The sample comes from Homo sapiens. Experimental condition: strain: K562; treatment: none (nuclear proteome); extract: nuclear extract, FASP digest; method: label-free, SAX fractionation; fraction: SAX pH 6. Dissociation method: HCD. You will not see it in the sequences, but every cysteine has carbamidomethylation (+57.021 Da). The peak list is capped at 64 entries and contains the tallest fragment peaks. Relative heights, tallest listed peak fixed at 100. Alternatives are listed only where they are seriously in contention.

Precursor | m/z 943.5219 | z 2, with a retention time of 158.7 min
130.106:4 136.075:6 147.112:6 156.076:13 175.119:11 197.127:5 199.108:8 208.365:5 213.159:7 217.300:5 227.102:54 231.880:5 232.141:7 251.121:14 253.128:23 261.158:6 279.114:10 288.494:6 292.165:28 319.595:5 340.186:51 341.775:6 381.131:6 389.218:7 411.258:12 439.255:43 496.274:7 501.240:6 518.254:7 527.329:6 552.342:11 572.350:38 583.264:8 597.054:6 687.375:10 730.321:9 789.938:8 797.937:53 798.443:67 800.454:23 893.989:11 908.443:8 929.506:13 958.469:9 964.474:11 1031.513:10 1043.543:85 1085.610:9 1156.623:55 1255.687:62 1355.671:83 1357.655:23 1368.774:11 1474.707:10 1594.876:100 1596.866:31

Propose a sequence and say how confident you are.
- YKPEIVINELDLQVGR, 99%

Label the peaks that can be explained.
imm Y 136.075 | y1 175.119 | internal-PE-CO 199.108 | internal-IV 213.159 | internal-PE 227.102 | y2 232.141 | b2 292.165 | internal-PEI 340.186 | b3 389.218 | internal-PEIV 439.255 | b4-NH3 501.240 | b4 518.254 | y5 572.350 | y6 687.375 | y14 2+ 797.937 | y14 2+ isotope 798.443 | y7 800.454 | y8 929.506 | y9 1043.543 | y10 1156.623 | y11 1255.687 | y12 1368.774 | y14 1594.876

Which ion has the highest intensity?
The signal at m/z 1594.876 corresponds to y14, namely the last 14 residues (PEIVINELDLQVGR), charge 1+.

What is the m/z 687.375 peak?
m/z 687.375 is identified as y6, representing the last 6 residues (DLQVGR), charge 1+.

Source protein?
Midasin (MDN1, Q9NU22), residues 615 to 630.